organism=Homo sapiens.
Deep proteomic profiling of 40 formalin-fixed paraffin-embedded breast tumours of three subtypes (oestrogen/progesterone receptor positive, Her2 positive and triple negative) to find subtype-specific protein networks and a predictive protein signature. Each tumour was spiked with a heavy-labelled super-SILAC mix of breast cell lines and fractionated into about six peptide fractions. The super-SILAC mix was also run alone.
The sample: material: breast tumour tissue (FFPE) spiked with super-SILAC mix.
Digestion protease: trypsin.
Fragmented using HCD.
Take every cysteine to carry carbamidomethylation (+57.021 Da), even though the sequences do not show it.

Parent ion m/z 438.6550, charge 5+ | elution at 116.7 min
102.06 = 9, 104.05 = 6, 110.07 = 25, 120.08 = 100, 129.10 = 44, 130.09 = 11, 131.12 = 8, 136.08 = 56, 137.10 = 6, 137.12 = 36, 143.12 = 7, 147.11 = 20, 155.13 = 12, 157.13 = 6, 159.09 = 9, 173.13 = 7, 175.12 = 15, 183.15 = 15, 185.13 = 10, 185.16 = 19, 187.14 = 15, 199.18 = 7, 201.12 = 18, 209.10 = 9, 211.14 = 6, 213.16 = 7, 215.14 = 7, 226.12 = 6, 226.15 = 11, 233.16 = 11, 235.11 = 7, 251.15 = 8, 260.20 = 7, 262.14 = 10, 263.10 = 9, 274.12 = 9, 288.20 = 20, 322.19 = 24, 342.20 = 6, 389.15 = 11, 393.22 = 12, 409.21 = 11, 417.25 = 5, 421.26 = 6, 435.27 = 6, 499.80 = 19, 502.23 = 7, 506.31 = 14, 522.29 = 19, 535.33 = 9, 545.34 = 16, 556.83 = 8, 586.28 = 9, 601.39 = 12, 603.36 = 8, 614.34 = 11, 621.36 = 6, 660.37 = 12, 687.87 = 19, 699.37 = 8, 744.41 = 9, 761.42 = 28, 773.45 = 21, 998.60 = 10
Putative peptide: VLAHLAPLFDNPKLDKELR 0.99
Theoretical neutral mass: 2188.2368 Da | Precursor mass error: +0.8 ppm | Intensity explained: 40% | Cleavages seen: 12 of 18 | Source protein: Integrator complex subunit 3 (INTS3, Q68E01) | Position in protein: 469-487
Annotated peaks: 175.12 y1 | 288.20 y2 | 417.25 y3 | 545.34 y4 | 660.37 y5 | 773.45 y6 | 998.60 y8 | 499.80 y8 2+ | 556.83 y9 2+ | 614.34 y10 2+ | 687.87 y11 2+ | 744.41 y12 2+ | 213.16 b2 | 185.16 a2 | 322.19 internal-LAH | 393.22 internal-AHLA | 435.27 internal-LAHL | 102.06 imm. E | 110.07 imm. H | 120.08 imm. F